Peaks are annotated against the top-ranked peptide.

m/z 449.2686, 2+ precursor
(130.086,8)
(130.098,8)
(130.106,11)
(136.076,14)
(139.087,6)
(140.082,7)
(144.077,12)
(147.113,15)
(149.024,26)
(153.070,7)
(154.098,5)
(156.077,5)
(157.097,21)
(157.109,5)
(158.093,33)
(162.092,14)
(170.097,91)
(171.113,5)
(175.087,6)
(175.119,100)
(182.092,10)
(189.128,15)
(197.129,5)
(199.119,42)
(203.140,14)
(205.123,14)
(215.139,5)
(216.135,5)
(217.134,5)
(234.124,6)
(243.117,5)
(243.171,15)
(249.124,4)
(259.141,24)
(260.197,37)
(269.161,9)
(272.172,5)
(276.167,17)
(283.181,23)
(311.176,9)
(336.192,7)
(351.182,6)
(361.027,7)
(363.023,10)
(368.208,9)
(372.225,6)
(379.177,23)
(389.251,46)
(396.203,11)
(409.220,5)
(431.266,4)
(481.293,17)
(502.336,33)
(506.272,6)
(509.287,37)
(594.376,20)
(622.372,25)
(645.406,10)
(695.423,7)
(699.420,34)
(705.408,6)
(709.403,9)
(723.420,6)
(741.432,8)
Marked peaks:
y1 +R: 175.119
y2 +T: 276.167
y3 +L: 389.251
y6 +KHS: 741.432
b2 +GV: 157.097
b5 +KHS: 509.287
b6 +L: 622.372
b7 +T: 723.420
y1-H2O: 157.109
y1-NH3: 158.093
y2-NH3: 259.141
y3-NH3: 372.225
b2-H2O: 139.087
b7-H2O: 705.408
a6: 594.376
a7: 695.423
What it could be:
1. GVKHSLTR (confidence 0.25)
2. RVTHKTR (confidence 0.25)
3. RGPLGLER (confidence 0.20)
Neutral mass: 896.523 Da

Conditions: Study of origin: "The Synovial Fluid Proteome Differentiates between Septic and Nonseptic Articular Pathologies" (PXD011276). The biological source of the sample is Equus caballus. Sample conditions: material: synovial fluid; health: osteoarthritis; extract: ProteoMiner low-abundance protein enrichment, on-bead tryptic digest. The protease here was trypsin. What were the spectra measured on? Q Exactive.